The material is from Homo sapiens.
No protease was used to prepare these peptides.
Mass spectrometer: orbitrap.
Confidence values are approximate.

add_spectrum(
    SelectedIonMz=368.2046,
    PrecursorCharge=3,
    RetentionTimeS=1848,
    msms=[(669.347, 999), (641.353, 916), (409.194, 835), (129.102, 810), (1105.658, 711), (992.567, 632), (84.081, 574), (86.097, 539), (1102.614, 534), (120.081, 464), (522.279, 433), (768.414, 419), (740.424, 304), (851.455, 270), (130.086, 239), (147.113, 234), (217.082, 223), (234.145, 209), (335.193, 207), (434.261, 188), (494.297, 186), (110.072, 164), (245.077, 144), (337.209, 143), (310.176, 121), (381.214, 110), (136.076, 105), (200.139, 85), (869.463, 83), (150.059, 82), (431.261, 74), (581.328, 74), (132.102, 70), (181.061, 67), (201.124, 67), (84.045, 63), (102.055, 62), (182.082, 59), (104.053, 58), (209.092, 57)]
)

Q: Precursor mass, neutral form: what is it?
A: Subtract 1.00728 from the m/z and multiply the result by 3: 1101.592 Da.

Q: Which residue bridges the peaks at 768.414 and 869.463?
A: The gap comes to 101.049. The residue that fits is threonine (T), residue mass 101.048.

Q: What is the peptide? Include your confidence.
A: HRDIFVTSK
ID confidence: 0.99
Close rivals: -

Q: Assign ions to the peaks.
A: immonium K-NH3 = 84.081, immonium L/I = 86.097, immonium H = 110.072, immonium F = 120.081, y1-H2O = 129.102, y1-NH3 = 130.086, y1 = 147.113, internal-VT = 201.124, y2 = 234.145, y3 = 335.193, b3 = 409.194, y4 = 434.261, b4 = 522.279, y5 = 581.328, a5 = 641.353, b5 = 669.347, a6 = 740.424, b6 = 768.414, b7-H2O = 851.455, b7 = 869.463